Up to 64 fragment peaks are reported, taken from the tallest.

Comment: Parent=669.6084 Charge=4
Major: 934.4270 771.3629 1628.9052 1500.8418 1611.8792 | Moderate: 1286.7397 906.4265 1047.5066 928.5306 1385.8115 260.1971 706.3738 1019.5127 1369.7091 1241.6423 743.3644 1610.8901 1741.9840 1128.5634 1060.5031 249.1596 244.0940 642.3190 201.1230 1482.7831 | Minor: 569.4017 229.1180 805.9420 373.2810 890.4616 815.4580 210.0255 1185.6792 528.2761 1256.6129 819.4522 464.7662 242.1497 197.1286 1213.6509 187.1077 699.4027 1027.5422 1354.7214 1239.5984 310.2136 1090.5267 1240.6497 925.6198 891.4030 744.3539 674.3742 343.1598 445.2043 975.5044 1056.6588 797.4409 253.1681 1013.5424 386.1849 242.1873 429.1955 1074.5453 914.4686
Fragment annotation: y2 at 260.1971; y3 at 373.2810; y5 at 569.4017; y8 at 925.6198; y9 at 1056.6588; y11 at 1286.7397; y12 at 1385.8115; y13 at 1500.8418; y14 at 1628.9052; y15 at 1741.9840; b4 at 528.2761; b6 at 642.3190; b7 at 771.3629; b7++ at 386.1849; b8 at 934.4270; b9 at 1047.5066; y2-H2O at 242.1873; y14-H2O at 1610.8901; y14-NH3 at 1611.8792; y14-H2O++ at 805.9420; b2-NH3 at 253.1681; a7 at 743.3644; a8 at 906.4265; a9 at 1019.5127; int. VP at 197.1286; int. VT at 201.1230; int. IQ at 242.1497; int. QD at 244.0940; int. PVI at 310.2136; int. QDV at 343.1598
Peptide: LREEGGEYIQDVTEMTRVPVILK (confidence 0.99)
Molecular formula: C117H195N31O38S
Monoisotopic mass: 2674.4000 Da
Error: +1.7 ppm
Order not fixed by the main ion series: L1-E4, T13-E14, T16-V18, P19-V20, L22-K23

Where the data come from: Taxonomy: Sordaria macrospora. Experimental condition: strain: R19027 (wild type); genotype: wild type; genome: PRJNA391581; material: mycelium; time: 7 days; medium: BMM liquid medium; method: trypsin digestion, pH 8. Digestion was done with trypsin.